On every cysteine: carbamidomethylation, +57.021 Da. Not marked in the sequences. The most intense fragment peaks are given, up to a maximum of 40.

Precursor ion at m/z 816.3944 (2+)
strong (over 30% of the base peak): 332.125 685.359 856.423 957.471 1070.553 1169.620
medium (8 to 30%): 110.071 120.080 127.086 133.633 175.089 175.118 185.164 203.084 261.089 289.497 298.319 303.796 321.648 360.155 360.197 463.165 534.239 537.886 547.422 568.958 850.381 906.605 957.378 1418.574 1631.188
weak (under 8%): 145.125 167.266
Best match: AMEMVLTGNPIDANR
Confidence: very high, 99%
Modifications: none
Calculated monoisotopic mass: 1630.7807 Da
Intensity explained: 73%
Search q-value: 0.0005
Termini: one end was not made by the enzyme
Peak annotations: y1 175.118; y3 360.197; y6 685.359; y8 856.423; y9 957.471; y10 1070.553; y11 1169.620; b2 203.084; b3 332.125; b4 463.165; a2 175.089; int(ME) 261.089; int(EMV) 360.155

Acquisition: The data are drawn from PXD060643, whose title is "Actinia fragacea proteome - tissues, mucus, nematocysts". The sample comes from Actinia fragacea. Recorded for this sample: extract: SDT buffer protein extract, trypsin digest. Proteolysis was carried out with trypsin. The instrument used was Q Exactive HF.